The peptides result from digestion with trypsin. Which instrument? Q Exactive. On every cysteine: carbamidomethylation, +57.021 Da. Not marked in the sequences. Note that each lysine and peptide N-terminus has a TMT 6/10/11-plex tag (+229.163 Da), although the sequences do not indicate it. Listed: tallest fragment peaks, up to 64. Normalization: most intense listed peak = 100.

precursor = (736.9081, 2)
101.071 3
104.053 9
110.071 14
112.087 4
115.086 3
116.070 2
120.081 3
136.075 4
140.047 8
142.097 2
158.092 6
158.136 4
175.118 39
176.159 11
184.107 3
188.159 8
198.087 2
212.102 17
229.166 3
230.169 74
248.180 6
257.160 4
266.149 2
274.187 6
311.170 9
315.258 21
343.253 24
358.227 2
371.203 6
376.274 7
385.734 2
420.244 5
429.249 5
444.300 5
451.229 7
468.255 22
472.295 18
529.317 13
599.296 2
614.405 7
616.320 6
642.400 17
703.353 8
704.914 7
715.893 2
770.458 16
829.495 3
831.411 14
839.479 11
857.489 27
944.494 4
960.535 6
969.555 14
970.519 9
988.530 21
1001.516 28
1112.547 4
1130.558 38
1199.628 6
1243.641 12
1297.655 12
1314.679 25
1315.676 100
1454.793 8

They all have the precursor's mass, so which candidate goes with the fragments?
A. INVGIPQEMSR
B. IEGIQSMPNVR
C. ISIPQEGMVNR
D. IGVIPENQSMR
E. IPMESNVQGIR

Best fit: B

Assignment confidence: 99%
Assignments:
* 101.071 = Q immonium
* 104.053 = M immonium
* 112.087 = R-NH3 immonium
* 158.092 = y1-NH3
* 175.118 = y1
* 184.107 = int(PN-CO)
* 212.102 = int(PN)
* 230.169 = intact tag
* 257.160 = y2-NH3
* 274.187 = y2
* 311.170 = int(PNV)
* 315.258 = a1
* 343.253 = b1
* 371.203 = y3-NH3
* 444.300 = a2
* 468.255 = y4-NH3
* 472.295 = b2
* 529.317 = b3
* 599.296 = y5-NH3
* 614.405 = a4
* 616.320 = y5
* 642.400 = b4
* 703.353 = y6
* 770.458 = b5
* 829.495 = a6
* 831.411 = y7
* 839.479 = b6-H2O
* 857.489 = b6
* 944.494 = y8
* 960.535 = a7
* 970.519 = b7-H2O
* 988.530 = b7
* 1001.516 = y9
* 1112.547 = y10-H2O
* 1130.558 = y10
* 1199.628 = b9